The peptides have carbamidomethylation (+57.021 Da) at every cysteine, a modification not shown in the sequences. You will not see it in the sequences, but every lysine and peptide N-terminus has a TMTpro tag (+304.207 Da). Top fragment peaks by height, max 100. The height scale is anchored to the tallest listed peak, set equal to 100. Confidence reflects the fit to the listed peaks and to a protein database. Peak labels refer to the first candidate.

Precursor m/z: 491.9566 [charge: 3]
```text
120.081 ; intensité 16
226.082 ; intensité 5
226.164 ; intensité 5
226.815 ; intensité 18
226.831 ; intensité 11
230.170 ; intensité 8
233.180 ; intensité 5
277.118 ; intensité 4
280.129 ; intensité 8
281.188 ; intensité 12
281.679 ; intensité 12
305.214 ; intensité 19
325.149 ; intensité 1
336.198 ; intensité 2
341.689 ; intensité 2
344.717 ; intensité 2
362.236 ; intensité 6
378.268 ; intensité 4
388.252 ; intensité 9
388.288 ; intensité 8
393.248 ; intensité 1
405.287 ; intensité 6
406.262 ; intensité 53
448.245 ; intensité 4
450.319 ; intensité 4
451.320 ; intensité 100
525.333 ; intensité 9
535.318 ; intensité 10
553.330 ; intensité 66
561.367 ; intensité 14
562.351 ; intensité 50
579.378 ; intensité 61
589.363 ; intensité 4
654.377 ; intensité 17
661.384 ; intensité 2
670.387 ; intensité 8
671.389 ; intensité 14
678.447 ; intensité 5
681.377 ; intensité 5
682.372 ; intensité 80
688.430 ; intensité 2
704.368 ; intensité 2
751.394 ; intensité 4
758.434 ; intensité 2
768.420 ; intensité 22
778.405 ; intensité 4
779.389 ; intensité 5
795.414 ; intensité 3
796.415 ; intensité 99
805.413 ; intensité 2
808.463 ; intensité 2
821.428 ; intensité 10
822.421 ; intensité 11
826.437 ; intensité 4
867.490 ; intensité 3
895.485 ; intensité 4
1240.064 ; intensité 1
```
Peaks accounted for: {"y1 +K": 451.320, "y1++": 226.164, "y2 +Q": 579.378, "y3 +V": 678.447, "b1 +T": 406.262, "b2 +F": 553.330, "b3 +E": 682.372, "b4 +N": 796.415, "b5 +V": 895.485, "y2-H2O": 561.367, "y2-NH3": 562.351, "y2-NH3++": 281.679, "b2-H2O": 535.318, "b4-H2O": 778.405, "b4-NH3": 779.389, "a1": 378.268, "a2": 525.333, "a3": 654.377, "a4": 768.420, "a5": 867.490, "FE internal": 277.118, "imm. F": 120.081, "cleaved tag": 305.214}
Rank 1: TFENVQK 0.99
Mods: only the fixed ones
Molecular formula: C54[13C]14H110N12[15N]4O19
Theoretical neutral mass: 1472.8484 Da
Cleavages seen: 6 of 6
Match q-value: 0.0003
Order not fixed by the main ion series: none

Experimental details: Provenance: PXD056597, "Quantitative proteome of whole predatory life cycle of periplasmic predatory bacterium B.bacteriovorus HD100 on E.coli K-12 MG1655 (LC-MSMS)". Biological source: Bdellovibrio bacteriovorus HD100. Sample conditions: strain: HD100 and K-12 MG1655; material: cell pellet; genotype: wild type; medium: Ca/HEPES buffer. Digestion was done with trypsin. Instrument: Orbitrap Fusion Lumos.